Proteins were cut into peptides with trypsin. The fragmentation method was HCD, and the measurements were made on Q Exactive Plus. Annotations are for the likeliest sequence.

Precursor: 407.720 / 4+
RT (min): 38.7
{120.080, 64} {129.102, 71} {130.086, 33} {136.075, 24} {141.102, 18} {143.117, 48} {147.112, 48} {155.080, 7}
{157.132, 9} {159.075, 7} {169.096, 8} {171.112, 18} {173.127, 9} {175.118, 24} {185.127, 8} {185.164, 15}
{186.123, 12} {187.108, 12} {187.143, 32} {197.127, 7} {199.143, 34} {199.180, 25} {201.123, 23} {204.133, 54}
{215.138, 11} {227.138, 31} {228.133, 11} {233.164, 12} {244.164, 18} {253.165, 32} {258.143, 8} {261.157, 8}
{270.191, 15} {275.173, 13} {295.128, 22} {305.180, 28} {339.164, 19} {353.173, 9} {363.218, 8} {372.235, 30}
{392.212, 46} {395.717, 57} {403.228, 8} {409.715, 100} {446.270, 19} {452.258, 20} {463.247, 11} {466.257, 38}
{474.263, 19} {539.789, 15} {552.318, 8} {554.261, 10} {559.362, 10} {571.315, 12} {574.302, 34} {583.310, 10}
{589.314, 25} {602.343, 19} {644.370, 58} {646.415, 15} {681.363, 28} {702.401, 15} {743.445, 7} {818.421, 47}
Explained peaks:
y1 +K: 147.112
y2 +G: 204.133
y3 +T: 305.180
y4 +S: 392.212
y5 +A: 463.247
b2 +IR: 270.191
b5 +PGQ: 552.318
b6 +E: 681.363
b7 +H: 818.421
b7^2: 409.715
b8^2 +I: 466.257
b9^2 +F: 539.789
b10^2 +S: 583.310
y1-H2O: 129.102
y1-NH3: 130.086
y2-H2O: 186.123
y2-NH3: 187.108
b2-NH3: 253.165
b3-H2O^2: 175.118
b10-H2O^2: 574.302
PG internal: 155.080
SA internal: 159.075
IF-CO internal: 233.164
IF internal: 261.157
Imm-F: 120.080
Possible peptides:
#1 IRPGQEHIFSASTGK (0.99)
Modified residues: none
Theoretical neutral mass: 1626.8478 Da
Explained intensity: 50%
Bond coverage: 11 of 14
Observed mass: 1626.851 Da
Order taken from the database: I1-R2, P3-Q5